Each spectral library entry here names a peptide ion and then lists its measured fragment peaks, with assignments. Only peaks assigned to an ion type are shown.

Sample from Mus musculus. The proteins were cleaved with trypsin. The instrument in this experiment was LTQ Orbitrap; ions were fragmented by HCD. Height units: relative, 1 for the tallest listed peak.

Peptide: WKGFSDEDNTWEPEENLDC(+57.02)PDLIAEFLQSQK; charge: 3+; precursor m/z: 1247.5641
m/z 950.494, y 1.000, ann y8+
m/z 1389.745, y 0.571, ann y12+ M+1
m/z 362.203, y 0.520, ann y3+
m/z 750.414, y 0.513, ann y6+
m/z 356.145, y 0.511, ann int. EPE
m/z 1496.614, y 0.494, ann b12+ M+1
m/z 159.092, y 0.484, ann Imm-W
m/z 1388.741, y 0.479, ann y12+
m/z 227.103, y 0.460, ann int. EP
m/z 326.170, y 0.449, ann int. PDL
m/z 490.262, y 0.437, ann y4+
m/z 698.298, y 0.430, ann int. PEENLD
m/z 470.187, y 0.420, ann int. PEEN
m/z 603.344, y 0.415, ann y5+
m/z 1063.578, y 0.390, ann y9+
m/z 213.087, y 0.354, ann int. PD
m/z 1495.610, y 0.336, ann b12+
m/z 199.107, y 0.292, ann int. EP-CO
m/z 879.456, y 0.292, ann y7+
m/z 298.156, y 0.284, ann b2-NH3+
m/z 120.081, y 0.283, ann Imm-F
m/z 583.274, y 0.272, ann int. PEENL
m/z 473.235, y 0.256, ann y4-NH3+
m/z 129.102, y 0.193, ann y1-H2O+
m/z 348.155, y 0.190, ann int. AEF
m/z 1366.568, y 0.184, ann b11+
m/z 1548.766, y 0.183, ann y13+
m/z 258.144, y 0.170, ann y2-NH3+
m/z 1180.487, y 0.166, ann b10+
m/z 472.252, y 0.163, ann y4-H2O+
m/z 1176.659, y 0.160, ann y10+
m/z 147.113, y 0.158, ann y1+
m/z 216.098, y 0.158, ann int. NT
m/z 228.134, y 0.157, ann int. NL
m/z 486.201, y 0.153, ann int. LDC(+57.02)P
m/z 373.117, y 0.153, ann int. DC(+57.02)P
m/z 1663.791, y 0.144, ann y14+
m/z 439.254, y 0.142, ann int. PDLI
m/z 461.239, y 0.131, ann int. IAEF
m/z 965.397, y 0.129, ann b8+
m/z 1079.439, y 0.127, ann b9+
m/z 259.092, y 0.118, ann int. EE
m/z 1163.456, y 0.115, ann b10-NH3+
m/z 185.092, y 0.113, ann int. PD-CO
m/z 639.337, y 0.111, ann int. PDLIAE
m/z 389.219, y 0.108, ann int. FLQ
m/z 244.093, y 0.105, ann int. EN
m/z 518.260, y 0.102, ann int. EFLQ
Conf.: 0.99

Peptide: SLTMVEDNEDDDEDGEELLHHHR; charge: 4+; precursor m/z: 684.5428
m/z 173.129, y 1.000, ann a2+
m/z 586.296, y 0.536, ann y4+
m/z 449.236, y 0.506, ann y3+
m/z 564.289, y 0.444, ann y9++
m/z 201.123, y 0.399, ann b2+
m/z 312.178, y 0.395, ann y2+
m/z 175.119, y 0.369, ann y1+
m/z 302.171, y 0.314, ann b3+
m/z 621.802, y 0.294, ann y10++
m/z 284.160, y 0.283, ann b3-H2O+
m/z 699.379, y 0.275, ann y5+
m/z 233.095, y 0.256, ann int. TM
m/z 858.863, y 0.243, ann y14++
m/z 205.100, y 0.233, ann int. TM-CO
m/z 415.201, y 0.206, ann b4-H2O+
m/z 801.350, y 0.191, ann y13++
m/z 743.837, y 0.182, ann y12++
m/z 686.324, y 0.180, ann y11++
m/z 677.318, y 0.174, ann y11-H2O++
m/z 1127.572, y 0.164, ann y9+
m/z 812.463, y 0.143, ann y6+
m/z 245.077, y 0.116, ann int. ED
m/z 941.507, y 0.110, ann y7+
m/z 231.061, y 0.104, ann int. DD
m/z 342.093, y 0.102, ann int. EDD-H2O
m/z 1242.600, y 0.102, ann y10+
m/z 433.211, y 0.090, ann b4+
m/z 514.268, y 0.086, ann b5-H2O+
m/z 227.066, y 0.085, ann int. ED-H2O
m/z 332.163, y 0.073, ann int. TMV
m/z 406.735, y 0.071, ann y6++
m/z 914.378, y 0.070, ann y15-H2O++
m/z 229.118, y 0.069, ann int. VE
m/z 341.109, y 0.066, ann int. EDN-H2O
m/z 110.072, y 0.066, ann Imm-H
m/z 792.844, y 0.066, ann y13-NH3++
m/z 471.257, y 0.065, ann y7++
m/z 359.120, y 0.065, ann int. EDN
m/z 217.082, y 0.063, ann int. ED-CO
m/z 1093.933, y 0.063, ann y18-NH3++
m/z 792.343, y 0.059, ann y13-H2O++
m/z 532.280, y 0.058, ann b5+
m/z 244.093, y 0.057, ann int. NE
m/z 346.087, y 0.054, ann int. DDD
m/z 431.141, y 0.051, ann int. EDGE
m/z 555.283, y 0.051, ann y9-H2O++
m/z 203.066, y 0.051, ann int. DD-CO
m/z 293.651, y 0.051, ann y4++
m/z 360.102, y 0.051, ann int. EDD
m/z 316.113, y 0.050, ann int. GEE
m/z 275.124, y 0.049, ann int. HH
Conf.: 0.99

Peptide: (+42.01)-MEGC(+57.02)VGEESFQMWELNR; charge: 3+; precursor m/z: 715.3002
m/z 717.366, y 1.000, ann y5+
m/z 848.406, y 0.707, ann y6+
m/z 120.081, y 0.669, ann Imm-F
m/z 531.289, y 0.527, ann y4+
m/z 402.246, y 0.442, ann y3+
m/z 174.058, y 0.412, ann b1+
m/z 976.467, y 0.396, ann y7+
m/z 146.063, y 0.376, ann a1+
m/z 303.101, y 0.329, ann b2+
m/z 289.162, y 0.295, ann y2+
m/z 1210.568, y 0.275, ann y9+
m/z 187.071, y 0.269, ann int. EG
m/z 1525.667, y 0.268, ann y12+
m/z 1123.533, y 0.241, ann y8+
m/z 159.092, y 0.230, ann Imm-W
m/z 1339.611, y 0.204, ann y10+
m/z 329.091, y 0.199, ann int. EGC(+57.02)-H2O
m/z 959.443, y 0.169, ann y7-NH3+
m/z 347.102, y 0.159, ann int. EGC(+57.02)
m/z 218.058, y 0.139, ann int. GC(+57.02)
m/z 175.119, y 0.096, ann y1+
m/z 133.043, y 0.095, ann Imm-C(cam)
m/z 276.134, y 0.087, ann int. FQ
m/z 232.111, y 0.085, ann int. C(+57.02)V-CO
m/z 360.122, y 0.083, ann b3+
m/z 169.061, y 0.080, ann int. EG-H2O
m/z 272.136, y 0.073, ann y2-NH3+
m/z 260.106, y 0.072, ann int. C(+57.02)V
Conf.: 0.99